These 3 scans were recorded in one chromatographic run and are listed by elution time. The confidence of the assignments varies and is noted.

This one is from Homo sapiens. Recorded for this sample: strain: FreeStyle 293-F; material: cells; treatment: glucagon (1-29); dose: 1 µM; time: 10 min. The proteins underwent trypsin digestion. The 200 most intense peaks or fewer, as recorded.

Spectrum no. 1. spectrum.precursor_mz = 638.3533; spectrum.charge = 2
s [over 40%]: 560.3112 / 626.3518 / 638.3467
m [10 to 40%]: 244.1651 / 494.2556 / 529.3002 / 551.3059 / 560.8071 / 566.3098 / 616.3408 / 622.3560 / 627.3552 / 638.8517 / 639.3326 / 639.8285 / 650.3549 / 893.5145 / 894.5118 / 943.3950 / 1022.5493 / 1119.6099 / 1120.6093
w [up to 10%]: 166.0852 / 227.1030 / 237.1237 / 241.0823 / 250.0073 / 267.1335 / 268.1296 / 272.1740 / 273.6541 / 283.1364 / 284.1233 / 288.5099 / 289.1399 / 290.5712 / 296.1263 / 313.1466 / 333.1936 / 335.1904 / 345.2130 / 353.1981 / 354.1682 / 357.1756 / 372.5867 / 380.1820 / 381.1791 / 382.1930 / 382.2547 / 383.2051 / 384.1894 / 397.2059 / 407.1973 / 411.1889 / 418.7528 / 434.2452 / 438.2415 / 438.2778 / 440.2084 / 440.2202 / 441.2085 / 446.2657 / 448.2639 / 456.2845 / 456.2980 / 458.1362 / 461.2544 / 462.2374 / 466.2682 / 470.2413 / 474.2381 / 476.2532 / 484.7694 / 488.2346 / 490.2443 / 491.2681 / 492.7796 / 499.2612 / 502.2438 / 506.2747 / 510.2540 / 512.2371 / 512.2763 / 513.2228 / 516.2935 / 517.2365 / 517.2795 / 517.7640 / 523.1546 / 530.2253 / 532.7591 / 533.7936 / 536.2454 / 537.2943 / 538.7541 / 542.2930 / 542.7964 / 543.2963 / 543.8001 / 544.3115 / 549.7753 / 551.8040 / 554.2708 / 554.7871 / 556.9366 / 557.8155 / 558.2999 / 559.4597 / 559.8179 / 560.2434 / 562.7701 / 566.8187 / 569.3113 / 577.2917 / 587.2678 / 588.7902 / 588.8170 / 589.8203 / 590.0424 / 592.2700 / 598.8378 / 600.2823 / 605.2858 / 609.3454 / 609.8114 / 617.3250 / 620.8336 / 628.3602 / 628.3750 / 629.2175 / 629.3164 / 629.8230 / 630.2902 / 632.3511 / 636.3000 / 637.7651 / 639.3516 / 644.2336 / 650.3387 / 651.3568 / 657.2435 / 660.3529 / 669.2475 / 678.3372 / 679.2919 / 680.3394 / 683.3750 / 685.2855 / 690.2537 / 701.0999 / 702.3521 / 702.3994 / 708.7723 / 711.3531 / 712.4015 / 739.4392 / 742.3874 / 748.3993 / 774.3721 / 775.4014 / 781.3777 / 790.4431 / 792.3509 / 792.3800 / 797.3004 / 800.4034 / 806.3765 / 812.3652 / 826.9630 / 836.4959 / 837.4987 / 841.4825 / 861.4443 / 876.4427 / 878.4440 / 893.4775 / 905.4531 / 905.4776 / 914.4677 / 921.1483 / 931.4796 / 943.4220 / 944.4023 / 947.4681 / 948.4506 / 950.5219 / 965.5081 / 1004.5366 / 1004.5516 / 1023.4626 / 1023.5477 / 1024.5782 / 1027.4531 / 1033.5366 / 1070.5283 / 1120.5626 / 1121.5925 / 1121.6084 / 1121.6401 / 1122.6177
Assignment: no confident match
Observed mass: 1274.692 Da

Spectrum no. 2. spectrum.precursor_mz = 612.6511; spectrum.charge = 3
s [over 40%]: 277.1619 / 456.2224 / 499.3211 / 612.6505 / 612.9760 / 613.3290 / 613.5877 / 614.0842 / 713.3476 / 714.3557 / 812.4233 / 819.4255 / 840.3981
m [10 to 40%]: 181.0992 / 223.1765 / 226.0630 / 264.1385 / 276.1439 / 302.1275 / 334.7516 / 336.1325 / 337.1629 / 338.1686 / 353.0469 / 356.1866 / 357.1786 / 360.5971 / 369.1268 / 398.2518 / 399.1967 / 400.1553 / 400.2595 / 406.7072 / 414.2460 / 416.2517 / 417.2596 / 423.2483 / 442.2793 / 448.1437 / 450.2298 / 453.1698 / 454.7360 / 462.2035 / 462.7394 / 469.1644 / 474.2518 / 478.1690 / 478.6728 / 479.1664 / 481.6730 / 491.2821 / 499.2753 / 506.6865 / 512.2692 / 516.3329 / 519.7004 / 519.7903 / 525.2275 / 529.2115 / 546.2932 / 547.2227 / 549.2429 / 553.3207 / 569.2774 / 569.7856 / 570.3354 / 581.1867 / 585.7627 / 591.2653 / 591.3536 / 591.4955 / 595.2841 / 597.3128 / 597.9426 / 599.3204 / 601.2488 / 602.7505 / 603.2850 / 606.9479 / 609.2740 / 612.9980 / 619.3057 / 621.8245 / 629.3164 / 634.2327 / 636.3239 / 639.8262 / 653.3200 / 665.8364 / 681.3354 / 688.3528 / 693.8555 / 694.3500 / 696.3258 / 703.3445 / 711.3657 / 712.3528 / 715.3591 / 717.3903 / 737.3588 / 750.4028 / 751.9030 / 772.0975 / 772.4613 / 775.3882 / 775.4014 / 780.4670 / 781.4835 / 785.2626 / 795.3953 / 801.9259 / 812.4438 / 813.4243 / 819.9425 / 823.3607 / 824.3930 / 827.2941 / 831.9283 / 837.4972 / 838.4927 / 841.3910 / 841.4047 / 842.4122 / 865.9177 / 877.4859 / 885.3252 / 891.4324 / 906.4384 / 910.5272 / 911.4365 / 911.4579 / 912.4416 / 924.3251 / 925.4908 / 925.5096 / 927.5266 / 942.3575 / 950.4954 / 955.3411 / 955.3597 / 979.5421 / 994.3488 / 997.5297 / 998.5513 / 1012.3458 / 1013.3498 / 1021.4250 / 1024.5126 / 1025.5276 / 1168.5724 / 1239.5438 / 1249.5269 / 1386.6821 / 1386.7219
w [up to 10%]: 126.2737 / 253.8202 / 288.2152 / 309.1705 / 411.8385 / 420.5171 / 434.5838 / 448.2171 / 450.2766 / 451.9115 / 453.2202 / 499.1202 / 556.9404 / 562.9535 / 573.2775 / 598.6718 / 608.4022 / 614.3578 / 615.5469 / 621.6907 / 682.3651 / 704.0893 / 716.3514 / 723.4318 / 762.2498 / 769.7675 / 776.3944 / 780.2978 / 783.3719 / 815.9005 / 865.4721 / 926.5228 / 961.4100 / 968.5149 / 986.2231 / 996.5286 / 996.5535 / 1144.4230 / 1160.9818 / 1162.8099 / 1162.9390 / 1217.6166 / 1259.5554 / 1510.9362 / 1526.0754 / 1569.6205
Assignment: (cam)-AAHIFNEALVC(cam)HQIR
Chance of being right: 45%
Runners-up: AAH(cam)IFNEALVC(cam)HQIR (prob. 20%)
The peaks do not settle the modification site.
Observed mass: 1834.931 Da
Explained peaks, taking the likeliest candidate: y5 713.35; b7 840.40; y6 812.42; parent+++ 612.65; y4++ 277.16; b8++ 456.22; b5 597.31; y4 553.32; y7 925.51; b3 337.16; y5++ 357.18; y7-NH3++ 454.74; y11++ 693.86; y6++ 406.71; b6++ 356.19; b7-NH3 823.36; y11 1386.72; b7 13C 841.40; y12++ 750.40; internal-VC(cam)HQ 525.23; y3-H2O 398.25; b6 711.37; y6-NH3 795.40; y5-NH3 696.33; b8 911.44; y6 13C 813.42; b9 1024.51; a3 309.17; y8 996.55; a9 996.53

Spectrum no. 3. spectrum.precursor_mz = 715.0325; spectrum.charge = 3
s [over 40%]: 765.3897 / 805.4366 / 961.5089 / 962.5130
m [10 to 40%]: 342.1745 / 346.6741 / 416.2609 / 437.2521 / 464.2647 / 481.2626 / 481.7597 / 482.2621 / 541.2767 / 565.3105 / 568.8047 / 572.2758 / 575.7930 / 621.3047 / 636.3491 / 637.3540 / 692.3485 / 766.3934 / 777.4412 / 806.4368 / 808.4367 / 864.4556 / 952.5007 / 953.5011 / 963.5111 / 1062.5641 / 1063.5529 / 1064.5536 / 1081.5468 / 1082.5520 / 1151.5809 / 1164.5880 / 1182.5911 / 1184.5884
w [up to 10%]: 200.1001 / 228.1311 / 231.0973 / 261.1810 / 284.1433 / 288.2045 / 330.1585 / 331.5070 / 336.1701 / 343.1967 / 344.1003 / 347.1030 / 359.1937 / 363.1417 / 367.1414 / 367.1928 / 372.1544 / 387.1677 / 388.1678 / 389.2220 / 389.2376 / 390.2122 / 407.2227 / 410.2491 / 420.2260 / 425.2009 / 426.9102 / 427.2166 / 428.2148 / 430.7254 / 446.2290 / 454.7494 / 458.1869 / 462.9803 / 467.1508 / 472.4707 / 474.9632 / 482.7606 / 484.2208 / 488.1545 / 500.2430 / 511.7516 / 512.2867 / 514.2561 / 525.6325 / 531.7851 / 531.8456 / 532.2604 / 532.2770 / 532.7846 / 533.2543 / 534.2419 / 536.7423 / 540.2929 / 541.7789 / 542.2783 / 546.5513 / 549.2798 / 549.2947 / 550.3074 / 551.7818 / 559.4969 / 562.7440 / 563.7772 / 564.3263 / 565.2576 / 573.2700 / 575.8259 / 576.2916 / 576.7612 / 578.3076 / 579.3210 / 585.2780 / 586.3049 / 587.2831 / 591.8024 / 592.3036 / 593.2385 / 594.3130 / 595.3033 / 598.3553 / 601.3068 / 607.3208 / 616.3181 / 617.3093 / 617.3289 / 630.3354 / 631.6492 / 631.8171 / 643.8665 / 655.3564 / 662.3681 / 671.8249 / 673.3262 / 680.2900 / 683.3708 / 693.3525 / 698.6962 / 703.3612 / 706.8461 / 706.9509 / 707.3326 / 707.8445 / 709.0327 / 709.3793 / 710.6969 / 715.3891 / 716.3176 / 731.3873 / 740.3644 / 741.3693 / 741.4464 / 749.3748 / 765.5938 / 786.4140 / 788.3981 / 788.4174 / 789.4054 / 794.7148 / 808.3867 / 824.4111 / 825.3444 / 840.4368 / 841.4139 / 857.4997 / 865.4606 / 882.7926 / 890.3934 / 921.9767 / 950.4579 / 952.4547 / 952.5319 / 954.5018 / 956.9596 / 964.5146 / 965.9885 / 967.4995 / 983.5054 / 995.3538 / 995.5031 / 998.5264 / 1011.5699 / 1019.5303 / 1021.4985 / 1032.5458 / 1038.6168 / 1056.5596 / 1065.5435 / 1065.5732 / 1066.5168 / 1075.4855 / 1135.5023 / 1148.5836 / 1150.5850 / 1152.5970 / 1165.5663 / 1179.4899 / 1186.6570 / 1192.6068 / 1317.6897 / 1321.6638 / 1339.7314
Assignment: NAVH(cam)VNLFETPVEAQYVR
Chance of being right: 30%
Runners-up: (cam)-NAVHVNLFETPVEAQYVR (prob. 20%)
The peaks do not settle the modification site.
Observed mass: 2142.076 Da
Explained peaks, taking the likeliest candidate: y8 961.51; y6 765.39; b7 805.44; y8 13C 962.51; y5 636.35; b9 1081.55; y6 13C 766.39; b6 692.35; y8++ 481.26; b8 952.50; y8++ 13C 481.76; b9 13C 1082.55; b9++ 541.28; y8 13C2 963.51; b7 13C 806.44; b10 1182.59; y9 1062.56; b10-H2O 1164.59; y5 13C 637.35; a7 777.44; y3 437.25; y4 565.31; y7 864.46; y8++ 13C2 482.26; internal-AVH(cam)V 464.26; b6++ 346.67; b11-NH3++ 631.82; b5 578.31; y9++ 531.79; b9-H2O++ 532.28; y8 13C3 964.51; b6 13C 693.35; b10-NH3 1165.57; a5 550.31; internal-VEAQ 428.21; y7 13C 865.46; y8++ 13C3 482.76; b7-NH3 788.40; internal-ET 231.10; parent-H2O+++ 709.03; y11-NH3 1321.66; b10++ 591.80; y3-NH3 420.23; b9++ 13C 541.78; b9++ 13C2 542.28; internal-ETPV 427.22